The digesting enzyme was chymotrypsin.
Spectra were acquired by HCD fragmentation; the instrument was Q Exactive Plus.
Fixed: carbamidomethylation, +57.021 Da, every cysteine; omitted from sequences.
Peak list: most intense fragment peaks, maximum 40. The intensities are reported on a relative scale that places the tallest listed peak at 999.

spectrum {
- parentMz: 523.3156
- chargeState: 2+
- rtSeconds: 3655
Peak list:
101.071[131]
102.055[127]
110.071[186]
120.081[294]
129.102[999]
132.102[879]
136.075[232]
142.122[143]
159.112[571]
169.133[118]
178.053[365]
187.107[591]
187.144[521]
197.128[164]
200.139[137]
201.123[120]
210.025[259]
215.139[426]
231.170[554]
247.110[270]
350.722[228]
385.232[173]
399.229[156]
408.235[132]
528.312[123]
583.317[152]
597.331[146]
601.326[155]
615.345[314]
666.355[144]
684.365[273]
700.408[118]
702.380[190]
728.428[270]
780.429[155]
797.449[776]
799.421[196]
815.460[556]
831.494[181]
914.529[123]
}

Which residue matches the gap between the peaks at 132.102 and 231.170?
The two peaks differ by 99.068; this matches valine (V), residue mass 99.068.

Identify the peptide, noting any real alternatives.
- ITAKNSISVL - 99%

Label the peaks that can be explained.
132.102 (y1+); 159.112 (internal-SV-CO); 187.107 (internal-SV); 187.144 (a2+); 197.128 (b2-H2O+); 200.139 (internal-AK); 201.123 (internal-SI); 215.139 (b2+); 231.170 (y2+); 399.229 (b8-H2O++); 408.235 (b8++); 528.312 (b5+); 597.331 (b6-H2O+); 615.345 (b6+); 728.428 (b7+); 797.449 (b8-H2O+); 815.460 (b8+); 831.494 (y8+); 914.529 (b9+)

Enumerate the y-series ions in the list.
y1, y2 and y8.

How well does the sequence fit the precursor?
The calculated m/z is 523.3162, so the error is -1.2 ppm.

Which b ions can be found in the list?
b2, b5, b6, b7, b8 and b9.

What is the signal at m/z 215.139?
m/z 215.139 corresponds to b2+, i.e. the first 2 residues (IT), charge 1+.